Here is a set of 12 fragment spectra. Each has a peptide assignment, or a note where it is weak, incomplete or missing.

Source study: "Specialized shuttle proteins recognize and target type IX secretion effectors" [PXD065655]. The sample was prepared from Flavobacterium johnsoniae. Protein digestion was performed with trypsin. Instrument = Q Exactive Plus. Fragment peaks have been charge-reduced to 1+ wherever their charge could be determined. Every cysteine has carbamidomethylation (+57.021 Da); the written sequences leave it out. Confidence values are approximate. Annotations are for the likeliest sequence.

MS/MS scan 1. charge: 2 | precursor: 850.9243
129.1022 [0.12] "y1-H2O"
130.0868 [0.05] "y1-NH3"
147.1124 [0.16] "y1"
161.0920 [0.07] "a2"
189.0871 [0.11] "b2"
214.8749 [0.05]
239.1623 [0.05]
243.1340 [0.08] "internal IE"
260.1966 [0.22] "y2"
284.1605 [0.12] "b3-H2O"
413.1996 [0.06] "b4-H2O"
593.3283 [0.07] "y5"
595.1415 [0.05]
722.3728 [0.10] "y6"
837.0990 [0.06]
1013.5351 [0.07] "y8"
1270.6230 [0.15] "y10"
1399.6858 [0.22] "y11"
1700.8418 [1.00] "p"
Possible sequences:
  STIEEQYKEFGEIK, probability 0.99
Bond coverage: 8 of 13
Taxon: Flavobacterium johnsoniae

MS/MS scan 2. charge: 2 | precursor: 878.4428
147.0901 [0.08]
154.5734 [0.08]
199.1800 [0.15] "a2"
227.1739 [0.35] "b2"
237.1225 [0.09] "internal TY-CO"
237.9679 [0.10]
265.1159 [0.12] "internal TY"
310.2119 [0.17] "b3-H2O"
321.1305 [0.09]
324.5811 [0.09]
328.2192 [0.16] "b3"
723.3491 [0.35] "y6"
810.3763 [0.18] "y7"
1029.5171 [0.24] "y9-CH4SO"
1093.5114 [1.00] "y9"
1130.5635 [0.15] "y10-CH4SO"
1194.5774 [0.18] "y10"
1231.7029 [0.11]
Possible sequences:
  LLTYATPWSPNAFM(ox)K, probability 0.90
Bond coverage: 6 of 14
Taxon: Flavobacterium johnsoniae

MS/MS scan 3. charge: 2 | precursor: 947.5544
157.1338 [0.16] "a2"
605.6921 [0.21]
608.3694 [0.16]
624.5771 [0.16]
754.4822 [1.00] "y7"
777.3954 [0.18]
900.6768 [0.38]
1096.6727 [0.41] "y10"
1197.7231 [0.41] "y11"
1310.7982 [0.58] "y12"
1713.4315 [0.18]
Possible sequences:
  AIGQDVLTTLQPGQLLVK, probability 0.60
  other, probability 0.40

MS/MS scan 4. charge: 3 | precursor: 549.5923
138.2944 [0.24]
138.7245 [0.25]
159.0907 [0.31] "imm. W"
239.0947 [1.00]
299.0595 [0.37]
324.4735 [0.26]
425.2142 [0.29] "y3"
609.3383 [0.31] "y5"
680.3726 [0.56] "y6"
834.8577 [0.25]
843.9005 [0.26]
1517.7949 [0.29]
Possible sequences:
  NM(ox)DFGSLWAALSYR, probability 0.60
  other, probability 0.40

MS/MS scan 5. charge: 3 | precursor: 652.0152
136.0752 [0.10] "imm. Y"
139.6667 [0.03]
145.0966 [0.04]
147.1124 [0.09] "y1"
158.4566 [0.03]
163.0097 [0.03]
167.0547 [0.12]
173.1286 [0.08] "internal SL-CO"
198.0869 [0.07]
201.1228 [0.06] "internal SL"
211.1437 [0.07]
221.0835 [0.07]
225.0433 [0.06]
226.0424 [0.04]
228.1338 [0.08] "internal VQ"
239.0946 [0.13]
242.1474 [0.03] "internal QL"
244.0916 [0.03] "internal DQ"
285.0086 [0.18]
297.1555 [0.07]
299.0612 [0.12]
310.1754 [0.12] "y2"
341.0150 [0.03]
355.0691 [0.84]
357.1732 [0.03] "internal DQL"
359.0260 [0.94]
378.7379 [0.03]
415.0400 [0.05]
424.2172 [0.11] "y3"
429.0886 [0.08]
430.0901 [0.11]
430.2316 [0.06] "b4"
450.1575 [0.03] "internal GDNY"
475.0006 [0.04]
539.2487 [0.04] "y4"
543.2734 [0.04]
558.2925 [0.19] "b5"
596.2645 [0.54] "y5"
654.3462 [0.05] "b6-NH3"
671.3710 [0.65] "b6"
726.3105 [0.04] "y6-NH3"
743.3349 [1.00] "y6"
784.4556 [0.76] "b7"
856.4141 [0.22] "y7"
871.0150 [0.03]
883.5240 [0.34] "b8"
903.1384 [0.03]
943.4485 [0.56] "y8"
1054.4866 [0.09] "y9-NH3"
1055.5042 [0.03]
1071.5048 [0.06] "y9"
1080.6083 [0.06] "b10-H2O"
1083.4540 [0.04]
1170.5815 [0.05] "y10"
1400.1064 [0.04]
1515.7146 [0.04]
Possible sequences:
  KSVDQLIVQSLFGDNYK, probability 0.99
Bond coverage: 13 of 16

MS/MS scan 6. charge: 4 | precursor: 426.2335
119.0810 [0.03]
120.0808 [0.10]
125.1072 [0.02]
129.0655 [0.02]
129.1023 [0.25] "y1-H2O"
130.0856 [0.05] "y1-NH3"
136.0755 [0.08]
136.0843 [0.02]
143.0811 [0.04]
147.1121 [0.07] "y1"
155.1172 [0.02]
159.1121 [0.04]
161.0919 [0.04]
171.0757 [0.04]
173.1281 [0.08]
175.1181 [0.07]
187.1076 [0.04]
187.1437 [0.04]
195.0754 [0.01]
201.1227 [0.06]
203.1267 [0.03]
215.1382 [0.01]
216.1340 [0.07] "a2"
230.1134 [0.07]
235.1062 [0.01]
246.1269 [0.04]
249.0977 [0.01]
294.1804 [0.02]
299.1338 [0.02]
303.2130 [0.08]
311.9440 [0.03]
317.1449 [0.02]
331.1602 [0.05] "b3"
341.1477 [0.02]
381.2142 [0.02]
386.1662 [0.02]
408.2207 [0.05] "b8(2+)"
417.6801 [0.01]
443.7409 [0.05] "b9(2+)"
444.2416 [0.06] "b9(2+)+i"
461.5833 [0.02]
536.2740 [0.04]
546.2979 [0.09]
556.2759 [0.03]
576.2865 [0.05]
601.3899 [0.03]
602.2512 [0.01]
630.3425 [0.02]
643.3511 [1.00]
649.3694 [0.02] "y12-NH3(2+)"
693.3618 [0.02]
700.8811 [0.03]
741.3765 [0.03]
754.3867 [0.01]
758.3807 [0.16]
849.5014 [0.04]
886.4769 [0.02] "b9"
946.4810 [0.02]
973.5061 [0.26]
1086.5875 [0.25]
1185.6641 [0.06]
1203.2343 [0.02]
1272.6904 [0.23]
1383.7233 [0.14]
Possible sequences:
  KDSGTKPTAAEREALK, probability 0.90
Bond coverage: 4 of 15
Taxon: Flavobacterium johnsoniae

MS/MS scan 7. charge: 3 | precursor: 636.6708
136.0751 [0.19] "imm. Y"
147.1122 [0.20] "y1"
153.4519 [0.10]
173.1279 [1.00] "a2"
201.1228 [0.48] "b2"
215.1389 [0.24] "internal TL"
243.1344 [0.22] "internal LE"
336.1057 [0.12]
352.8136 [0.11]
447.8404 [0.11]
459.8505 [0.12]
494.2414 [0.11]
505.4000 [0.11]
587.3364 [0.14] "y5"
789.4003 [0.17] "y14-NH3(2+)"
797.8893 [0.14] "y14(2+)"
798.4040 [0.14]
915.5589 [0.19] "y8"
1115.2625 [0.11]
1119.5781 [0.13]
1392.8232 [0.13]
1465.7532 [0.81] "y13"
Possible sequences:
  TVLEYGSNELSKPETLK, probability 0.90
Bond coverage: 6 of 16
Taxon: Flavobacterium johnsoniae

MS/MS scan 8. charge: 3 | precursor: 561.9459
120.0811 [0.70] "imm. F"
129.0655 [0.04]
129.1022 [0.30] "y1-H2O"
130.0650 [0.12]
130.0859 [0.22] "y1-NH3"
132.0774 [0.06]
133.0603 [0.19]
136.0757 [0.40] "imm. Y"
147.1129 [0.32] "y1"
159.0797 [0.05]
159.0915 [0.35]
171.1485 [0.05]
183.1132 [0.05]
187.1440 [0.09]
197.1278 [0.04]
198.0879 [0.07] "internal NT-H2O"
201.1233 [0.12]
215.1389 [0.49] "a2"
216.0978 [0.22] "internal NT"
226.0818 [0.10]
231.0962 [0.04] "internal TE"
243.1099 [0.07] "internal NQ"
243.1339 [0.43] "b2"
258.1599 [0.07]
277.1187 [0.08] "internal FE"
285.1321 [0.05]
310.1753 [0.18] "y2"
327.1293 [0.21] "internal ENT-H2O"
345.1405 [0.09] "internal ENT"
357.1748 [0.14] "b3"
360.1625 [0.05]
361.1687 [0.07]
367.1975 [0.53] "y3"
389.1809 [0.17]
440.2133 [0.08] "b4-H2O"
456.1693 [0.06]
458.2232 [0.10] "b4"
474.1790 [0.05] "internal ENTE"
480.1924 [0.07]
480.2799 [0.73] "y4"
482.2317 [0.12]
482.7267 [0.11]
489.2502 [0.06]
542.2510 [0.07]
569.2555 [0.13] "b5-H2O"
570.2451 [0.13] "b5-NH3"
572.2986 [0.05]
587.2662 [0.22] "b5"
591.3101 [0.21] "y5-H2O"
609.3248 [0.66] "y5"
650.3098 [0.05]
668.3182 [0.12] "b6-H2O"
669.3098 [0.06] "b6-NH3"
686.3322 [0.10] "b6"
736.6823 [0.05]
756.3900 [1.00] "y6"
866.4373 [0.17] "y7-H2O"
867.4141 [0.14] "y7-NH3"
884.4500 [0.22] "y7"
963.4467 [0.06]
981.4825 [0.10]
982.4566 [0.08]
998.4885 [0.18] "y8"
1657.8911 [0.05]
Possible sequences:
  LENTEVNQFELGYK, probability 0.99
Bond coverage: 12 of 13

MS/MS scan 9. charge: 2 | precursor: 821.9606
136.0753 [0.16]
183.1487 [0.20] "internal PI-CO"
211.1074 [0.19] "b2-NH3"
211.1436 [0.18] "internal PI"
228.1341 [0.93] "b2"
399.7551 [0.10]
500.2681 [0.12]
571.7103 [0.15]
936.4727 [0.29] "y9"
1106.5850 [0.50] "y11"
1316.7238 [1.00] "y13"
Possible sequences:
  LNVPIGLISTSWGGTK, probability 0.90
Bond coverage: 4 of 15

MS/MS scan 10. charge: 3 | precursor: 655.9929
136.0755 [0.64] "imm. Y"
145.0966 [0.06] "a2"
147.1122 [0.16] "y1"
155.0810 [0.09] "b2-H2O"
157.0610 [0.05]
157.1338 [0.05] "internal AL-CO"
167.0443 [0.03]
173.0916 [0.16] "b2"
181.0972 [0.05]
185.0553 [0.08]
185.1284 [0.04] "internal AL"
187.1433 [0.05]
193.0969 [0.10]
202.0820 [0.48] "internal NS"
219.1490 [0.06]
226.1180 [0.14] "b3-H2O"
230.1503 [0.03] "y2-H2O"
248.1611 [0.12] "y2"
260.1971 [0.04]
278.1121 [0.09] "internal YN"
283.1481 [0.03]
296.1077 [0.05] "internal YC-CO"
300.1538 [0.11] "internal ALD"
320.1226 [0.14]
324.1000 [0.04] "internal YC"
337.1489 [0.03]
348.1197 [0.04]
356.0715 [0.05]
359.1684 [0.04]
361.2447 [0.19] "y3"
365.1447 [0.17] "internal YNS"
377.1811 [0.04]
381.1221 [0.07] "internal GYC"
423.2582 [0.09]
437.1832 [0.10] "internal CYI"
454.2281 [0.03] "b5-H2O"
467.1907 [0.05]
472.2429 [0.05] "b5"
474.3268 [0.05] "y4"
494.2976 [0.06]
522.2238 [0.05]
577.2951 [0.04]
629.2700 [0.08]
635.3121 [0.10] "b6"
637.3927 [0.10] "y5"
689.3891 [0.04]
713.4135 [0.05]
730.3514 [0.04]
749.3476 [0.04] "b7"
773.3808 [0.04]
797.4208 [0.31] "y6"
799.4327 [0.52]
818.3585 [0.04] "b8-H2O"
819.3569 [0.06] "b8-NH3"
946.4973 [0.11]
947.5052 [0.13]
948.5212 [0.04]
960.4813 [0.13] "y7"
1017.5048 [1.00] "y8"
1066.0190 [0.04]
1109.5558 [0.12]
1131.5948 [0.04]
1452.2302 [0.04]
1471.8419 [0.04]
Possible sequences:
  ATALDYNSIGYCYILTK, probability 0.75
  ATALDYNSIGYCYLLTK, probability 0.20

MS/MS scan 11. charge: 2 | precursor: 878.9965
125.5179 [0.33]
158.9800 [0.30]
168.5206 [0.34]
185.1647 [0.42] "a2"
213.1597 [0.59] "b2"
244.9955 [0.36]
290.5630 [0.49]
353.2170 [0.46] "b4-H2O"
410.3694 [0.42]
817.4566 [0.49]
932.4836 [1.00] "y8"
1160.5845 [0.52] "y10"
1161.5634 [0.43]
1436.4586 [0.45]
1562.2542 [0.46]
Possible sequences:
  VIASLIDLNTGDVLWK, probability 0.60
  other, probability 0.40

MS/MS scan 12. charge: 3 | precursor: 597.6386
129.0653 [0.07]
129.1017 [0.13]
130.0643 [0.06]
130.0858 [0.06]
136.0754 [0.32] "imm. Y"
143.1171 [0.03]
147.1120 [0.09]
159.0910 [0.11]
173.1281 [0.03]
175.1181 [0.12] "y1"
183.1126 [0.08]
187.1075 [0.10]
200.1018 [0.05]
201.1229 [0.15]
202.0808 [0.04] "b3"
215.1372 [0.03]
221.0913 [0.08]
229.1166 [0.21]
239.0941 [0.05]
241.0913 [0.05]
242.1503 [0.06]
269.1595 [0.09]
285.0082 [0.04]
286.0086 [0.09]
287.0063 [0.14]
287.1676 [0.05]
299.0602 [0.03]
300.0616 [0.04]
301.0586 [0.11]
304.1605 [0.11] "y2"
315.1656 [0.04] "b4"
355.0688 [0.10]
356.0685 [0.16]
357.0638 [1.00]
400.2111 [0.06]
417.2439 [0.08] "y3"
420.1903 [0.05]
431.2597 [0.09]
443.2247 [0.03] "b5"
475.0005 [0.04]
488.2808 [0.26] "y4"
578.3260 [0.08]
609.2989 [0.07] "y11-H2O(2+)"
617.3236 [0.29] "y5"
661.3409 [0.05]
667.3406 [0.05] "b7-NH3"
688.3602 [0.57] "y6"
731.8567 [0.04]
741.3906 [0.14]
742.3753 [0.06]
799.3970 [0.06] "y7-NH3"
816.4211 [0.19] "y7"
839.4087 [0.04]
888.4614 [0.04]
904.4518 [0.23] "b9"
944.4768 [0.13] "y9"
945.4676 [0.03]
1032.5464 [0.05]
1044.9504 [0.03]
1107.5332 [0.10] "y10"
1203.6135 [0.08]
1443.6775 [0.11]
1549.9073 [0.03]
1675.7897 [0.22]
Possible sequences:
  GGSIQLQYGAQAEAIER, probability 0.99
Bond coverage: 13 of 16
Taxon: Flavobacterium johnsoniae